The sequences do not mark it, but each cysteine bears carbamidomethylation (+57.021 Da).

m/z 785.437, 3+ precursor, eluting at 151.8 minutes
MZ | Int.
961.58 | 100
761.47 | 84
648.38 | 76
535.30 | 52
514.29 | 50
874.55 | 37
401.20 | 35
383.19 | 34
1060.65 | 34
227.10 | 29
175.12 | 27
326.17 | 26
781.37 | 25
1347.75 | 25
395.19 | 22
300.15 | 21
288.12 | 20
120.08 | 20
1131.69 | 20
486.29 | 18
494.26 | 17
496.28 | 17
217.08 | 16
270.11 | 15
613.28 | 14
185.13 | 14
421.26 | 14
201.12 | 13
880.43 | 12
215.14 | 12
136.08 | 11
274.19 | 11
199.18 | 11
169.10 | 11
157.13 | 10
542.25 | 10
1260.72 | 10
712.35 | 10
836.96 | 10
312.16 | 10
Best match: LADTLPAPEVSEAVSLILNFVR, near certain
PTMs: none | Formula: C107H176N26O33 | Intensity explained: 89% | Bond coverage: 15 of 21 | Stretches of unproven order: L1-A2, P6-A7, P8-E12
Fragment ions:
immonium F 120.08
a(2) 157.13
internal PA 169.10
y(1) 175.12
b(2) 185.13
internal SL 201.12
internal TL 215.14
internal DT 217.08
internal PE 227.10
internal ADT-18 270.11
y(2) 274.19
internal ADT 288.12
b(3) 300.15
internal PEV 326.17
b(4)-18 383.19
internal PAPE 395.19
b(4) 401.20
y(3) 421.26
a(5) 486.29
internal PAPEV 494.26
b(5)-18 496.28
b(5) 514.29
y(4) 535.30
internal PEVSE 542.25
internal PEVSEA 613.28
y(5) 648.38
y(6) 761.47
y(15)^2 836.96
y(7) 874.55
y(8) 961.58
y(9) 1060.65
y(10) 1131.69

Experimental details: The sample was taken from Mus musculus. Enzyme used for proteolysis: trypsin.